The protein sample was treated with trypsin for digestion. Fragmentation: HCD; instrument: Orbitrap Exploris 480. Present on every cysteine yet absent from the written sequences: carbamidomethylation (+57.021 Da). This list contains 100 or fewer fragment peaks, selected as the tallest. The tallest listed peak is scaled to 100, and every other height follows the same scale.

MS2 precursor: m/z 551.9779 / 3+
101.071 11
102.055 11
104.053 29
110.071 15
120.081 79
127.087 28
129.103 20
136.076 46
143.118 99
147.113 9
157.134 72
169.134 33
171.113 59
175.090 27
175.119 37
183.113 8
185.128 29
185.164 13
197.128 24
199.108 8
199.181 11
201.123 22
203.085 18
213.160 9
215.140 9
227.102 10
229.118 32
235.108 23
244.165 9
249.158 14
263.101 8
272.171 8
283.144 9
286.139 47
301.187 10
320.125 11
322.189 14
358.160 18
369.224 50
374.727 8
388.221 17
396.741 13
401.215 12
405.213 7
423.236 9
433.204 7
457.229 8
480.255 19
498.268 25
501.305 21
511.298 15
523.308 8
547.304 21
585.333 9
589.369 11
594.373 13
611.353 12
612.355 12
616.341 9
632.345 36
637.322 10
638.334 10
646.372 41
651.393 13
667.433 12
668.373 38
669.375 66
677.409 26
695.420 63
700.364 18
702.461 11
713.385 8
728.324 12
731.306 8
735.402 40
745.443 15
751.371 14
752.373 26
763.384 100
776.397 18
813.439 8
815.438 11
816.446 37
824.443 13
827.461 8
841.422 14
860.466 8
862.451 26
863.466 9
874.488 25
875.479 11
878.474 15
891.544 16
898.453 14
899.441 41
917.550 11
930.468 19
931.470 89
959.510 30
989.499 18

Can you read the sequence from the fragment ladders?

The precursor ion (m/z 551.9779, charge 3+) has a neutral mass of 1652.912 Da.

Reading the y ions from the C-terminus, with water plus a proton (19.018) as the start:
y1 147.113: +128.095 = K
y2 244.165: +97.052 = P
y3 301.187: +57.022 = G
y4 388.221: +87.034 = S
y5 501.305: +113.084 = L/I
y6 632.345: +131.040 = M
y7 763.384: +131.039 = M
y8 862.451: +99.067 = V
y9 959.510: +97.059 = P
Taking the last y ion from MH+ leaves 694.41 = unidentified residues

b series | from N-terminus | start H+ (1.007):
b2 185.128: +184.121 = a gap (could be A + L/I, in either order)
b? 594.373: +409.245 = unidentified residues
b? 695.420: +101.047 = T
b? 891.544: +196.124 = a gap (could be P + V, in either order)

Partial sequence: [184.121][409.245]TPVMMLSGPK. L is written for L/I.

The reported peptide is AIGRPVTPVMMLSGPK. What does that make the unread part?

AI weighs 184.121, for the gap of 184.121.
GRPV weighs 409.244, for the gap of 409.245.
Peptide mass: 1652.911 Da (calculated).

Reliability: 99%
Labelled peaks: imm(M) (104.05), y1-H2O (129.10), y1 (147.11), a2 (157.13), b2 (185.13), y2 (244.17), y3 (301.19), y4 (388.22), b8^2 (396.74), y9^2 (480.26), y5 (501.31), b6 (594.37), y6 (632.35), b13-H2O^2 (668.37), b7-H2O (677.41), b7 (695.42), y14^2 (735.40), y7 (763.38), prec^2 (827.46), y8 (862.45), b9 (891.54), y9 (959.51)
Likely also present: AVDFGIEPPR, charge 2, m/z 550.79; its peaks: b2 (171.11), y1 (175.12), y2 (272.17), b3 (286.14), y3 (369.22), y4 (498.27), y5 (611.35), y7 (815.44), y8 (930.47)